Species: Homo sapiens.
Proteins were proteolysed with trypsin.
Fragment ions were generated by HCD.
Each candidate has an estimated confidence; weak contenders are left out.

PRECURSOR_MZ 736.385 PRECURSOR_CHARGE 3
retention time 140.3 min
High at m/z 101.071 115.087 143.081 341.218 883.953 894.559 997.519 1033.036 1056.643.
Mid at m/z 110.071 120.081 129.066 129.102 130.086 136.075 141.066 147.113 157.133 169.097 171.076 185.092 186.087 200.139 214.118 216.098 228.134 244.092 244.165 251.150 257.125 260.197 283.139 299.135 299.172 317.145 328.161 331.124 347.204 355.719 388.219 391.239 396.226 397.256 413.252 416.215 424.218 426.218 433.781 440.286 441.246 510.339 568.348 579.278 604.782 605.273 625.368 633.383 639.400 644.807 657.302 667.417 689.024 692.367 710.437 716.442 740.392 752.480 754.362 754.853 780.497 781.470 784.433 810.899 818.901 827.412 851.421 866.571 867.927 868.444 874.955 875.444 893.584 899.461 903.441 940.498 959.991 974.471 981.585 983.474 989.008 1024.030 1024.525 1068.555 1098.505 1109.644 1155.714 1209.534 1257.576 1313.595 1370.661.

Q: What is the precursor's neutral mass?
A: 2206.133 Da, the result of (m/z minus 1.00728) times 3.

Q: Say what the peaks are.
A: 101.071 = Q immonium; 110.071 = H immonium; 115.087 = a2; 129.102 = y1-H2O; 130.086 = y1-NH3; 143.081 = b2; 147.113 = y1; 186.087 = int(AN); 200.139 = int(NI-CO); 214.118 = b3; 216.098 = int(SQ); 228.134 = int(NI); 244.092 = int(QD); 251.150 = int(IH); 257.125 = int(AAN); 260.197 = y2; 299.172 = int(ANI); 328.161 = b4; 331.124 = int(SQD); 347.204 = b7-NH3^2+; 355.719 = b7^2+; 391.239 = b8^2+; 397.256 = y3; 413.252 = a5; 424.218 = b5-NH3; 426.218 = y7-NH3^2+; 441.246 = b5; 510.339 = y4; 604.782 = y10-H2O^2+; 605.273 = y10-NH3^2+; 625.368 = y5; 657.302 = y11^2+; 689.024 = y18^3+; 710.437 = b7; 740.392 = y6; 781.470 = b8; 818.901 = y14-NH3^2+; 827.412 = y14^2+; 851.421 = y7-NH3; 868.444 = y7; 874.955 = y15-H2O^2+; 875.444 = y15-NH3^2+; 883.953 = y15^2+; 894.559 = b9; 940.498 = y16^2+; 974.471 = b18^2+; 981.585 = b10; 983.474 = y8; 989.008 = y17-NH3^2+; 997.519 = y17^2+; 1024.030 = y18-H2O^2+; 1024.525 = y18-NH3^2+; 1033.036 = y18^2+; 1068.555 = y19^2+; 1098.505 = y9; 1109.644 = b11; 1209.534 = y10-NH3; 1313.595 = y11

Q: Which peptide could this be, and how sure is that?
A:
1. AAANILRALSQDDQDDIHLK - secure
Probable co-eluting peptide: TSQVYLIVQVPPK (2+, m/z 736.43): 244.165 = y2; 317.145 = b3; 341.218 = y3; 416.215 = b4; 440.286 = y4; 568.348 = y5; 579.278 = b5; 667.417 = y6; 780.497 = y7; 893.584 = y8; 1056.643 = y9; 1155.714 = y10